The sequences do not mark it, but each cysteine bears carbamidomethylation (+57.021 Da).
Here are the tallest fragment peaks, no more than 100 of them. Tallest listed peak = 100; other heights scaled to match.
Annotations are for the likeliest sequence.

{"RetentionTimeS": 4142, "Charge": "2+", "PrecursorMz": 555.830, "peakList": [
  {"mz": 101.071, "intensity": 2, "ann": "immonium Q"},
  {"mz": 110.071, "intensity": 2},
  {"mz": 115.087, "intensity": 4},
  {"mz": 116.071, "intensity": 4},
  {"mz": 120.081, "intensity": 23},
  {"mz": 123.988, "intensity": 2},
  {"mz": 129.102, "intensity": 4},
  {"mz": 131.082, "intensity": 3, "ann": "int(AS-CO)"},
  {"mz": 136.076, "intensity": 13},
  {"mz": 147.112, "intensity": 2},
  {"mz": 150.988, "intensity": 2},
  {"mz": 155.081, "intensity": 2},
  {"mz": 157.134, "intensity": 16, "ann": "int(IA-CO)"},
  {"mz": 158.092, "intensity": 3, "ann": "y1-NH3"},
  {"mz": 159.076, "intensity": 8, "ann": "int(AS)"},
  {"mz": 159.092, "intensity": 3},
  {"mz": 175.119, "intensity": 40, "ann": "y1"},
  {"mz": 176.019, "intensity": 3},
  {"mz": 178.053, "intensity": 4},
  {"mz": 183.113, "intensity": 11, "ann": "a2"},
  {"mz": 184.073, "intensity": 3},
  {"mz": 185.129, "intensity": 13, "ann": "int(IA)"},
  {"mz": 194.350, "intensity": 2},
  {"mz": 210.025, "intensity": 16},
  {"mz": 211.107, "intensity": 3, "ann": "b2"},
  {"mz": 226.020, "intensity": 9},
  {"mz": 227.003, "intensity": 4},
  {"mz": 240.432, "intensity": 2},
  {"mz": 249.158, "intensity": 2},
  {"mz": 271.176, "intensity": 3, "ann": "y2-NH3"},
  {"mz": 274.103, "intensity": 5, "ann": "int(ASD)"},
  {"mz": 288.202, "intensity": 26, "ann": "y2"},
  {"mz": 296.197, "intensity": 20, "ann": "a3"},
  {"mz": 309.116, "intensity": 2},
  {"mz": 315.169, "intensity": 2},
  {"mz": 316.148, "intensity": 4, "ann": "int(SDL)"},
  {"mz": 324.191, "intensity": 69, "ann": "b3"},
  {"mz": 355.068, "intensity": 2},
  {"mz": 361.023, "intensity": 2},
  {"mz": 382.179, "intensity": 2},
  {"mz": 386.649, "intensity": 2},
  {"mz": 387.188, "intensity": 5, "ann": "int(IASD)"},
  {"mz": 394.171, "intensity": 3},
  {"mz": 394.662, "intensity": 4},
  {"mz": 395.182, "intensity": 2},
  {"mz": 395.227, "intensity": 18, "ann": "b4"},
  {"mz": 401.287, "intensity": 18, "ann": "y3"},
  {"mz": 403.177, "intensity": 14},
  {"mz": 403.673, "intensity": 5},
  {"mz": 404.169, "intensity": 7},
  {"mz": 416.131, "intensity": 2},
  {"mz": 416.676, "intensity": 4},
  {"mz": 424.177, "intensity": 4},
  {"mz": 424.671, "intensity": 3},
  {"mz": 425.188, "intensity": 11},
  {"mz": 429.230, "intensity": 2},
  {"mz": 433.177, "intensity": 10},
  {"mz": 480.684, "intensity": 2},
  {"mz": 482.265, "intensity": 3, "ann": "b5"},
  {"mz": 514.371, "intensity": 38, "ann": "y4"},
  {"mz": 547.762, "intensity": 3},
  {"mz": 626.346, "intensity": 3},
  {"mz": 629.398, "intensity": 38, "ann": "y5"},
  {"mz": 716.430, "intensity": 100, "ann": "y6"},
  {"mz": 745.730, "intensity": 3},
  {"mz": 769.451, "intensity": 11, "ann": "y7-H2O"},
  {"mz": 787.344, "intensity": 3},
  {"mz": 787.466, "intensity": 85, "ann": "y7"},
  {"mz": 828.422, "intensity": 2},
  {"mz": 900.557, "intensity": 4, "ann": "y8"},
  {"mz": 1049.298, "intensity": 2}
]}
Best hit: (pyro)-QVIASDLILR, 0.99
Mods: cyclisation to pyroglutamate on the N-terminus; Elemental formula: C50H87N13O15; Monoisotopic mass: 1109.6445 Da; Explained intensity: 72%; Measured neutral mass: 1109.645 Da; Residues whose order the peaks leave open: Q1-V2

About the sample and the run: Sampled organism(s): Felis catus. Sample details: strain: domestic short hair; material: kidney; health: AA amyloidosis with renal failure; setting: animal shelter. Enzyme: trypsin. Instrument: Q Exactive; fragmentation: HCD.